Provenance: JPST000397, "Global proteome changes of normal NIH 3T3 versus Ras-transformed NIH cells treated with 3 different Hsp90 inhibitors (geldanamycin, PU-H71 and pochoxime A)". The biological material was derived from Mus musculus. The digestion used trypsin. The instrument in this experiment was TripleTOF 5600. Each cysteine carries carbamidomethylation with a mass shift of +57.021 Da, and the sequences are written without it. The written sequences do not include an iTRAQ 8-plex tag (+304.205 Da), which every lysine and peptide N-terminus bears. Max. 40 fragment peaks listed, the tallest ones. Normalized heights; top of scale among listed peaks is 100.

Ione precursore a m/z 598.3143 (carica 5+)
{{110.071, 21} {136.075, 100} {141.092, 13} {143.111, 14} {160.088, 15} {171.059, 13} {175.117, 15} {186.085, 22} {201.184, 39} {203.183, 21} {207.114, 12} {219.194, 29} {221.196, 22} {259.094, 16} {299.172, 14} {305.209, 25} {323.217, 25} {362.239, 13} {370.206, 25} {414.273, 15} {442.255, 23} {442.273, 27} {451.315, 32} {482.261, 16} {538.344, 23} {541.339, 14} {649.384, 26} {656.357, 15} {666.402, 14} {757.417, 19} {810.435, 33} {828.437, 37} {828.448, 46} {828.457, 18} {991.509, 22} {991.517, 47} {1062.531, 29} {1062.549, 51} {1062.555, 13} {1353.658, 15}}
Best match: HVDTAYAYQVEEEIGQAIQSK
Chance of being right: 99%
PTMs: only the fixed ones; Mass error: -4.9 ppm; Cleavages seen: 11 of 20; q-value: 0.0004; Precursor neutral mass: 2986.535 Da; Stretches of unproven order: Y8-Q9, V10-I18
Annotated peaks: 451.32 (y1), 538.34 (y2), 666.40 (y3), 442.27 (b1), 541.34 (b2), 656.36 (b3), 757.42 (b4), 828.45 (b5), 991.52 (b6), 1062.56 (b7), 1353.66 (b9), 649.38 (y3-NH3), 370.21 (b4-H2O²⁺), 810.44 (b5-H2O), 414.27 (a1), 186.09 (int(GQ)), 299.17 (int(IGQ)), 110.07 (H immonium), 136.08 (Y immonium), 305.21 (intact tag)